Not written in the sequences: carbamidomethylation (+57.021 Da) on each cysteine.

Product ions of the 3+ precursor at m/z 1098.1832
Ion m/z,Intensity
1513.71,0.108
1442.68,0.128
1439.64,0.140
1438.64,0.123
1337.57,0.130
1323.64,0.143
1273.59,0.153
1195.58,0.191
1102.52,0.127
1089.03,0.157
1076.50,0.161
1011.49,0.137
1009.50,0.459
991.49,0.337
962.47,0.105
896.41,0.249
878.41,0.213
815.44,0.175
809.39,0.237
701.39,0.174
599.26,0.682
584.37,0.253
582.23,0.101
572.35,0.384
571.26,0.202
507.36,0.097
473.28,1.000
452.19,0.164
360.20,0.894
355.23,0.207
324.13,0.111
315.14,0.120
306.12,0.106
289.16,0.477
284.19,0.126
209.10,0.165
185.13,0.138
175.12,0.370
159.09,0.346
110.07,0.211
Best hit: HADQFPLSIWQTGSGTQTNM(+15.99)NM(+15.99)NEVLANR [good]
Formula: C138H214N42O48S2 | Theoretical neutral mass: 3291.5037 Da | Mass error: +7.3 ppm | Share of listed intensity explained: 88% | Backbone bonds with an ion: 20 of 28 | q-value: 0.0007
Fragment annotation:
* 175.12 = y1
* 289.16 = y2
* 360.20 = y3
* 473.28 = y4
* 572.35 = y5
* 701.39 = y6
* 815.44 = y7
* 962.47 = y8
* 1076.50 = y9
* 1337.57 = y11
* 1438.64 = y12
* 209.10 = b2
* 324.13 = b3
* 452.19 = b4
* 599.26 = b5
* 809.39 = b7
* 896.41 = b8
* 1009.50 = b9
* 1195.58 = b10
* 1323.64 = b11
* 1273.59 = y11-CH4SO
* 306.12 = b3-H2O
* 582.23 = b5-NH3
* 878.41 = b8-H2O
* 991.49 = b9-H2O
* 571.26 = a5
* 185.13 = internal LA
* 284.19 = internal VLA
* 315.14 = internal WQ
* 110.07 = Imm-H
* 159.09 = Imm-W
* 1439.64 = y12+i

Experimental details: Proteins were subjected to digestion with trypsin. MS/MS on Q Exactive, fragmentation by HCD.